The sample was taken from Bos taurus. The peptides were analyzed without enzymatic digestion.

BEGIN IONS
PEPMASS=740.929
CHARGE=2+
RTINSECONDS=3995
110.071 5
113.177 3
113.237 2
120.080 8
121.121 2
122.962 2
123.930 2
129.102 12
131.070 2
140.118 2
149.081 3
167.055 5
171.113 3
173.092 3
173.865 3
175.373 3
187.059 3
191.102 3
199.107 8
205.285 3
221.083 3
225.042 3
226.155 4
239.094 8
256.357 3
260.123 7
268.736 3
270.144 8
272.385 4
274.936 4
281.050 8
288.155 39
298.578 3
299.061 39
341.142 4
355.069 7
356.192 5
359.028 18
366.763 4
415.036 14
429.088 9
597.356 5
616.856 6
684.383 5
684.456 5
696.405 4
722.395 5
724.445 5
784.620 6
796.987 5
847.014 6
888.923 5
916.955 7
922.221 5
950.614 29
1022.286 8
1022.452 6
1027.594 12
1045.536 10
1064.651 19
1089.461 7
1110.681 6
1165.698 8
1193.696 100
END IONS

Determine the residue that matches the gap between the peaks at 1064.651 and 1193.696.
The observed gap, 129.045, agrees with the residue mass of glutamate (E), 129.043.

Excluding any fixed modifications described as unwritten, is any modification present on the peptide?
None.

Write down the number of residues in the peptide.
Residues: 14.

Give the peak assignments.
191.102: y2, 288.155: y3, 356.192: b4, 724.445: b7, 950.614: b9, 1064.651: b10, 1193.696: b11, 597.356: b11++, 696.405: b13++, 173.092: y2-H2O, 270.144: y3-H2O, 1165.698: a11, 171.113: internal-GL, 199.107: internal-PT, 341.142: internal-NEP

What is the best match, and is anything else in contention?
AGLNVLRIINEPTA
How sure: almost certain, 99%